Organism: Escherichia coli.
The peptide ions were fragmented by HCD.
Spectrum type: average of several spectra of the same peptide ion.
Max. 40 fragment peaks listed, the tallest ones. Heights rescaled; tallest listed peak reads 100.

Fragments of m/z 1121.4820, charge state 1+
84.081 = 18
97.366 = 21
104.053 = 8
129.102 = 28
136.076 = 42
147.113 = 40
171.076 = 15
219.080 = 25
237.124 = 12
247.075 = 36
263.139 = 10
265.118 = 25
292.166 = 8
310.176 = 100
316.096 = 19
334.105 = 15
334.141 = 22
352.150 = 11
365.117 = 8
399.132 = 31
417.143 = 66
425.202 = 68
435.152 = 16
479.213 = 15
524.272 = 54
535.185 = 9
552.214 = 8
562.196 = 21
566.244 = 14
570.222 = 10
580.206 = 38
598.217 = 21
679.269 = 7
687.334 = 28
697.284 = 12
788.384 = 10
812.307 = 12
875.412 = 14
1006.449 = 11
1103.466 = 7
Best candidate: N[Deamidated]MSTYVDYK (confidence 0.99)
Modified residues: deamidation on N1 | Theoretical neutral mass: 1120.4747 Da | Bond coverage: 8 of 8 | Stretches of unproven order: none
Ion assignments:
imm K-NH3 84.081
imm M 104.053
y1-H2O 129.102
imm Y 136.076
y1 147.113
a2 219.080
int. TY-CO 237.124
b2 247.075
int. YV 263.139
int. TY 265.118
y2-H2O 292.166
y2 310.176
b3 334.105
int. STY-H2O 334.141
int. STY 352.150
b4-H2O 417.143
y3 425.202
b4 435.152
int. TYVD 479.213
y4 524.272
a5 570.222
b5-H2O 580.206
b5 598.217
b6-H2O 679.269
y5 687.334
b6 697.284
y6 788.384
b7 812.307
y7 875.412
y8 1006.449
precursor-H2O 1103.466